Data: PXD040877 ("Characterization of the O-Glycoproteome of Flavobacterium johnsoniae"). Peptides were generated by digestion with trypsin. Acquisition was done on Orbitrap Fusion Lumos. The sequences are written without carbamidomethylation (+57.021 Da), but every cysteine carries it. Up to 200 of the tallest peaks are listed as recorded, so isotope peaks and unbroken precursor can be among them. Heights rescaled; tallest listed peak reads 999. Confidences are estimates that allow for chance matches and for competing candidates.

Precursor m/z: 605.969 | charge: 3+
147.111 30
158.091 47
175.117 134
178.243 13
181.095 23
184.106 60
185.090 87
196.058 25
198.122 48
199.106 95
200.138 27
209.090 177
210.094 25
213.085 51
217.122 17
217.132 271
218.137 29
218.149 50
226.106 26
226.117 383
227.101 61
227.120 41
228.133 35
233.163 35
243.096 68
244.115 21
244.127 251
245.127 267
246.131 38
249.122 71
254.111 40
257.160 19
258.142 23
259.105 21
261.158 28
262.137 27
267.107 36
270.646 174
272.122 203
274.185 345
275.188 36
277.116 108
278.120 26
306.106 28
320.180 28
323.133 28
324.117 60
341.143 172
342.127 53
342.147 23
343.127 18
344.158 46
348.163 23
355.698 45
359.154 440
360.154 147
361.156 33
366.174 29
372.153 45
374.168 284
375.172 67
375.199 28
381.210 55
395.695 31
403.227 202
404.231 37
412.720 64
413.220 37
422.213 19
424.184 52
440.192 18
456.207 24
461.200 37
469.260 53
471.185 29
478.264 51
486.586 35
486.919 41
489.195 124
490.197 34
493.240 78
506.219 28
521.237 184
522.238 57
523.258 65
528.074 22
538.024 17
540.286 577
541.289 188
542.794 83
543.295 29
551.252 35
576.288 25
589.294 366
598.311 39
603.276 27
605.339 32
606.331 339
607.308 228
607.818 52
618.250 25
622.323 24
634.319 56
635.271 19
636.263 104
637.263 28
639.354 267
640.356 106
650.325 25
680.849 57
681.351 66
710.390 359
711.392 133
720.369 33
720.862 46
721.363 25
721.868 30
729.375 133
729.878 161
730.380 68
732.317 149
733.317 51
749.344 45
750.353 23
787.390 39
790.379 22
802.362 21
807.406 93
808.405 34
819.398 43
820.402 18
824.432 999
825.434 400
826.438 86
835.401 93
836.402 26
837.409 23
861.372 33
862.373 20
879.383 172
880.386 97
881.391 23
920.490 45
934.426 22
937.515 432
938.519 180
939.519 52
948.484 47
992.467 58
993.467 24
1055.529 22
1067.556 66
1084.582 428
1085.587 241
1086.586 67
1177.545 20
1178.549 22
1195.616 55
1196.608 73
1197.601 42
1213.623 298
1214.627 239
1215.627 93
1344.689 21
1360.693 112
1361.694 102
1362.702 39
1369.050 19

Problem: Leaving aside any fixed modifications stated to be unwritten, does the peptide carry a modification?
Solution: No modifications to list.

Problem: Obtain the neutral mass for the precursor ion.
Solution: 1814.885 Da, the result of (m/z minus 1.00728) times 3.

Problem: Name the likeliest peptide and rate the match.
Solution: DKDPFEFINAVHEVR (very strong, 99%)

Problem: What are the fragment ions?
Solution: 158.091 y1-NH3 | 175.117 y1 | 185.090 internal DP-CO | 200.138 internal IN-CO | 213.085 internal DP | 217.132 internal PF-CO | 218.137 internal PF-CO 13C | 226.117 b2-H2O | 227.101 b2-NH3 | 227.120 b2-H2O 13C | 228.133 internal IN | 233.163 internal FI-CO | 244.127 b2 | 245.127 internal PF | 246.131 internal PF 13C | 249.122 internal FE-CO | 257.160 y2-NH3 | 259.105 internal FE-H2O | 261.158 internal FI | 267.107 internal HE | 270.646 y4²⁺ | 274.185 y2 | 275.188 y2 13C | 277.116 internal FE | 278.120 internal FE 13C | 320.180 y5²⁺ | 341.143 b3-H2O | 342.127 b3-NH3 | 342.147 b3-H2O 13C | 343.127 b3-NH3 13C | 348.163 internal VHE-H2O | 355.698 y6²⁺ | 359.154 b3 | 360.154 internal DPF | 361.156 internal DPF 13C | 366.174 internal VHE | 374.168 internal PFE | 375.172 internal PFE 13C | 375.199 internal FIN | 403.227 y3 | 404.231 y3 13C | 412.720 y7²⁺ | 413.220 y7²⁺ 13C | 422.213 internal NAVH | 424.184 internal FEF | 440.192 b7²⁺ | 456.207 b4 | 469.260 y8²⁺ | 486.586 y12³⁺ | 486.919 y12³⁺ 13C | 489.195 internal DPFE | 490.197 internal DPFE 13C | 521.237 internal PFEF | 522.238 internal PFEF 13C | 523.258 y4-NH3 | 540.286 y4 | 541.289 y4 13C | 542.794 y9²⁺ | 543.295 y9²⁺ 13C | 598.311 y10-H2O²⁺ | 603.276 b5 | 622.323 y5-NH3 | 634.319 internal PFEFI | 639.354 y5 | 640.356 y5 13C | 680.849 y11²⁺ | 681.351 y11²⁺ 13C | 710.390 y6 | 711.392 y6 13C | 720.369 y12-H2O²⁺ | 720.862 y12-NH3²⁺ | 721.363 y12-NH3²⁺ 13C | 721.868 y12-NH3²⁺ 13C2 | 729.375 y12²⁺ | 729.878 y12²⁺ 13C | 730.380 y12²⁺ 13C2 | 732.317 b6 | 733.317 b6 13C | 807.406 y7-NH3 | 808.405 y7-NH3 13C | 824.432 y7 | 825.434 y7 13C | 826.438 y7 13C2 | 861.372 b7-H2O | 862.373 b7-H2O 13C | 879.383 b7 | 880.386 b7 13C | 881.391 b7 13C2 | 920.490 y8-NH3 | 937.515 y8 | 938.519 y8 13C | 939.519 y8 13C2 | 992.467 b8 | 993.467 b8 13C | 1067.556 y9-NH3 | 1084.582 y9 | 1085.587 y9 13C | 1086.586 y9 13C2 | 1177.545 b10 | 1178.549 b10 13C | 1195.616 y10-H2O | 1196.608 y10-NH3 | 1197.601 y10-NH3 13C | 1213.623 y10 | 1214.627 y10 13C | 1215.627 y10 13C2 | 1360.693 y11 | 1361.694 y11 13C | 1362.702 y11 13C2